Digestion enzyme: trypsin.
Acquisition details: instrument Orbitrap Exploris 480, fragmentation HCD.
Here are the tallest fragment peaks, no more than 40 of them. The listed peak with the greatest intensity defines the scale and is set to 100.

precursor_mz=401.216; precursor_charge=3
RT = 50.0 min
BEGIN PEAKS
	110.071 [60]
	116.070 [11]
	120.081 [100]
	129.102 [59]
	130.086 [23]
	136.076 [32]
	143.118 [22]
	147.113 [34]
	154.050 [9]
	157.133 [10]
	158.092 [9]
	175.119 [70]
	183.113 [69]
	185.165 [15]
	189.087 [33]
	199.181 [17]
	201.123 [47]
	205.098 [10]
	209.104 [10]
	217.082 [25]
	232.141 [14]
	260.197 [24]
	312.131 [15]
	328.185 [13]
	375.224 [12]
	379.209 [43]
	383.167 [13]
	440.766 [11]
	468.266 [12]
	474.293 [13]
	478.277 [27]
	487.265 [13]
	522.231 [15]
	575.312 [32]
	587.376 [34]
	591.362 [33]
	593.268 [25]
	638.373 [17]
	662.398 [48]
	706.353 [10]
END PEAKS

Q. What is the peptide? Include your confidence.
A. EVSSHALVFGR - 0.99

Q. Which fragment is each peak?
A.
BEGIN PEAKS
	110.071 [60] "imm. H"
	116.070 [11] "?"
	120.081 [100] "imm. F"
	129.102 [59] "?"
	130.086 [23] "?"
	136.076 [32] "?"
	143.118 [22] "?"
	147.113 [34] "?"
	154.050 [9] "?"
	157.133 [10] "?"
	158.092 [9] "y1-NH3"
	175.119 [70] "y1"
	183.113 [69] "?"
	185.165 [15] "?"
	189.087 [33] "?"
	199.181 [17] "?"
	201.123 [47] "a2"
	205.098 [10] "internal FG"
	209.104 [10] "internal HA"
	217.082 [25] "?"
	232.141 [14] "y2"
	260.197 [24] "?"
	312.131 [15] "internal SSH"
	328.185 [13] "?"
	375.224 [12] "?"
	379.209 [43] "y3"
	383.167 [13] "internal SSHA"
	440.766 [11] "?"
	468.266 [12] "?"
	474.293 [13] "?"
	478.277 [27] "y4"
	487.265 [13] "y9²⁺"
	522.231 [15] "b5-H2O"
	575.312 [32] "?"
	587.376 [34] "?"
	591.362 [33] "y5"
	593.268 [25] "b6-H2O"
	638.373 [17] "?"
	662.398 [48] "y6"
	706.353 [10] "b7-H2O"
END PEAKS

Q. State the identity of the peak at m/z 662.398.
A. m/z 662.398 = y6; the last 6 residues (ALVFGR), charge 1+.

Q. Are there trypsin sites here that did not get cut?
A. Zero missed sites.